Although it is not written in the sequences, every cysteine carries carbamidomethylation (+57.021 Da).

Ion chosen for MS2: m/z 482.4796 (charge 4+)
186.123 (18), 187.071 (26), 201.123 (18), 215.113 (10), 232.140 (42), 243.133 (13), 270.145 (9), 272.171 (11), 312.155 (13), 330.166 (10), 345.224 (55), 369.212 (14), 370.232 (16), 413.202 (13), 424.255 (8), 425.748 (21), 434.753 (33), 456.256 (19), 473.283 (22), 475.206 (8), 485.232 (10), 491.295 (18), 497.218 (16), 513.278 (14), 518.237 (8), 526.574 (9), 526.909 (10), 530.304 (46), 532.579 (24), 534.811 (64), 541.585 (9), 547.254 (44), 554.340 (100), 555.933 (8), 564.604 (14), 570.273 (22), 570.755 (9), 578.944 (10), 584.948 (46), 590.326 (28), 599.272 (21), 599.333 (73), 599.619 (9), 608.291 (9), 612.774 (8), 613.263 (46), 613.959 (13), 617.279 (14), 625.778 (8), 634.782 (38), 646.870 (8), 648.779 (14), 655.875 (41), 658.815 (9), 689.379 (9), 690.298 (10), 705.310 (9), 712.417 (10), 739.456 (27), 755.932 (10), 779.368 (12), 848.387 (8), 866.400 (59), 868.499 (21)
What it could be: no peptide assigned
Observed mass: 1925.889 Da

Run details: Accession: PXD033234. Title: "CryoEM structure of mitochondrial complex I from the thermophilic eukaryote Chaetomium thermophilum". Organism of origin: Thermochaetoides thermophila. Purified complex I reduced with TCEP, alkylated with IAA, digested on S-Trap, C18 desalted; nanoLC on 50 cm C18 column, 45 min gradient, Orbitrap Fusion Lumos data-dependent HCD. Sample conditions: material: purified mitochondrial complex I. The protease used was trypsin. MS/MS on Orbitrap Fusion Lumos, fragmentation by HCD.